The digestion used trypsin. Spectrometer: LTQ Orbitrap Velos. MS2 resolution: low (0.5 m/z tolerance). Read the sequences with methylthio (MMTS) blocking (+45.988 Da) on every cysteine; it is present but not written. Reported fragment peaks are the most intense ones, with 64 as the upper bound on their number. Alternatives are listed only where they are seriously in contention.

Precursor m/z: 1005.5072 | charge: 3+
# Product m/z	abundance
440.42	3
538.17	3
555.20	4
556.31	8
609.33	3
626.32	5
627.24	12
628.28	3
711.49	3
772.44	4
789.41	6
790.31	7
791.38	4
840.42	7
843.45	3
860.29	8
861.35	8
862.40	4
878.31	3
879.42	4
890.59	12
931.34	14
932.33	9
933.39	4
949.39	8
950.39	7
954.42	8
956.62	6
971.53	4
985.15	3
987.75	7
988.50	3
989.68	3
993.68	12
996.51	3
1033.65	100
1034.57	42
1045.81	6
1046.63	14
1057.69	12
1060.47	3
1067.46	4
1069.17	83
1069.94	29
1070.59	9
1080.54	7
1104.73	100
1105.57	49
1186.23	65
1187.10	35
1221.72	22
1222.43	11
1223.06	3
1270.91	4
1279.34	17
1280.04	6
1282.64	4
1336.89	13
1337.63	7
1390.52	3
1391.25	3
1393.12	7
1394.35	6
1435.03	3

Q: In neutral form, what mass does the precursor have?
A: 3013.500 Da; that is (m/z − 1.00728) times 3.

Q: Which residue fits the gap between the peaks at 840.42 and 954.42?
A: The match is asparagine (N): gap 114.00, residue mass 114.04.

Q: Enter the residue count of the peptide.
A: 28 residues.

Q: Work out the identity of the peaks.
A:
m/z 555.20: b5-H2O
m/z 556.31: b5-NH3
m/z 626.32: b6-H2O
m/z 627.24: b6-NH3
m/z 628.28: b6-NH3 isotope
m/z 790.31: b7-NH3
m/z 791.38: b7-NH3 isotope
m/z 840.42: y8
m/z 860.29: b8-H2O
m/z 878.31: b8
m/z 931.34: b9-H2O
m/z 932.33: b9-H2O isotope
m/z 954.42: y9
m/z 985.15: y18²⁺
m/z 1033.65: y19²⁺
m/z 1046.63: b10
m/z 1067.46: y10
m/z 1069.17: y20²⁺
m/z 1104.73: y21²⁺
m/z 1186.23: y22²⁺
m/z 1221.72: y23²⁺
m/z 1279.34: y24²⁺
m/z 1336.89: y25²⁺
m/z 1393.12: y26²⁺

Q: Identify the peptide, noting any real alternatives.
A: QTLDDAYAAPANFLEIDVINPMTHGVAK, 99%

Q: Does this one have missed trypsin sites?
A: There are none.

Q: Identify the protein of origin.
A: Sorting nexin-3 (BEMITA_LOCUS4905, A0A9P0F2N4), residues 17 to 44.

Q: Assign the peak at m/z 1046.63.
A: m/z 1046.63 is b10: the first 10 residues (QTLDDAYAAP), charge 1+.